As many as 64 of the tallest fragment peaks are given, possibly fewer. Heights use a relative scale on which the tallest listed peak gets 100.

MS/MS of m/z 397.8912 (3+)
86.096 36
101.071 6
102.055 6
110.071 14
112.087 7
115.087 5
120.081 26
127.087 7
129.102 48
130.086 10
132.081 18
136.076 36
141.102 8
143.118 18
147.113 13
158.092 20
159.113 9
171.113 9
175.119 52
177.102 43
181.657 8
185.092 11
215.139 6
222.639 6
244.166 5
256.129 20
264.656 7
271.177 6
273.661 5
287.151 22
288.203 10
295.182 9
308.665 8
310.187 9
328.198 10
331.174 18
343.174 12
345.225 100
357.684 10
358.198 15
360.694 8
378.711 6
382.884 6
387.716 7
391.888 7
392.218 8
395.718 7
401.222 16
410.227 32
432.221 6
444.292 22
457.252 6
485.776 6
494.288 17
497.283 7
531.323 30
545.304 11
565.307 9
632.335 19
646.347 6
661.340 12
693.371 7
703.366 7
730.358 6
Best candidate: [+57.0215]-FRKGDSVGLR [85%]; something unlisted [15%]
PTMs: carbamidomethylation on the N-terminus | Formula: C51H86N18O15 | Calculated mass: 1190.6520 Da | Precursor error: -0.2 ppm | Intensity explained: 51% | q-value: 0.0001
Fragment annotation:
mz,ion
345.225,y3
175.119,y1
177.102,a1
86.096,imm(L/I)
531.323,y5
120.081,imm(F)
444.292,y4
158.092,y1-NH3
331.174,b5^2
143.118,int(GL-CO)
494.288,y9^2
661.340,b5
288.203,y2
328.198,y3-NH3
171.113,int(GL)
392.218,parent-NH3^3
264.656,b4-H2O^2
703.366,y7
391.888,parent-H2O^3
112.087,imm(R-NH3)
457.252,int(RKGD)
646.347,y6
485.776,y9-NH3^2
271.177,y2-NH3
730.358,b6-H2O
273.661,b4^2

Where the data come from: The sample is from Mus musculus. Sample details: material: keratinocytes; genotype: Cre-inducible TurboID-MAP3K1 transgenic. Cleaved with trypsin. Acquisition details: instrument Orbitrap Eclipse, fragmentation HCD.